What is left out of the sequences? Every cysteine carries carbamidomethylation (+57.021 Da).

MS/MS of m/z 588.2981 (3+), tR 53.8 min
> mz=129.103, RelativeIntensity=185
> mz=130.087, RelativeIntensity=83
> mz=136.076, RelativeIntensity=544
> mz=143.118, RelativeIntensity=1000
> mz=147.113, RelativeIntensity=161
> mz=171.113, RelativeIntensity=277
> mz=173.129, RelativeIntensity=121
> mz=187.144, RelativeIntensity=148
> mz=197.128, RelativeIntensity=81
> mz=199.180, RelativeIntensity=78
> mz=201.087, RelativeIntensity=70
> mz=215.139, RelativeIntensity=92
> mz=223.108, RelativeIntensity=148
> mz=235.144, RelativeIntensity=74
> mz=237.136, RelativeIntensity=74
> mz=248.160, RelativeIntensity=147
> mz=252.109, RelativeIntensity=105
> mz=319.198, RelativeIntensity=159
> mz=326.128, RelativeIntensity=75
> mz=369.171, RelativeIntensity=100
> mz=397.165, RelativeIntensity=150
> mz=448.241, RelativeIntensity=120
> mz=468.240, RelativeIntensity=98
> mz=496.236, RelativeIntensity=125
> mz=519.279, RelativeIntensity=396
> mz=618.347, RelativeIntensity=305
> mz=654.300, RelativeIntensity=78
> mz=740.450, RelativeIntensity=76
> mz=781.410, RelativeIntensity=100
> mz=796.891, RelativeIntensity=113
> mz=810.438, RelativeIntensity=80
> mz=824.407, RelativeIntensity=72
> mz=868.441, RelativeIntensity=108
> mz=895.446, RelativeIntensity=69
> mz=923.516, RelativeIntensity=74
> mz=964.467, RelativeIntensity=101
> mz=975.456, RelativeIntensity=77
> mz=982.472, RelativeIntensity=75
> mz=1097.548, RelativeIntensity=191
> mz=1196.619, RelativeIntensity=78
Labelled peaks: 143.118 a2+, 136.076 imm Y, 519.279 y5+, 618.347 y6+, 171.113 b2+, 1097.548 y11+, 129.103 y1-H2O+, 147.113 y1+, 319.198 y3+, 397.165 internal AGMH, 248.160 y2+, 448.241 y4+, 796.891 y16++, 868.441 y8+, 964.467 b11-H2O+, 781.410 y7+, 130.087 y1-NH3+, 1196.619 y12+, 326.128 internal GMH, 982.472 b11+, 237.136 internal HV, 824.407 b9+, 201.087 internal AE, 895.446 b10+
Ranked matches:
- GIAGMHVSAASYVAEATK: 99%
Calculated mass: 1761.8720 Da | Share of listed intensity explained: 75% | Cleavages seen: 12 of 17 | Protein match: DUF2911 domain-containing protein (MXAN_6196, Q1CZ46) | Residues: 196-213 | Species: Myxococcus xanthus | Precursor neutral mass: 1761.872 Da | Residues the ladder does not order: G1-I2, A3-H6, S8-A9

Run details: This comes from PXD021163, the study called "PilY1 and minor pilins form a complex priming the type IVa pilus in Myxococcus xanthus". The origin of the sample is Myxococcus xanthus DK 1622. Recorded for this sample: strain: DK1622 derivative. The proteins had been digested by trypsin. Acquisition instrument: Q Exactive.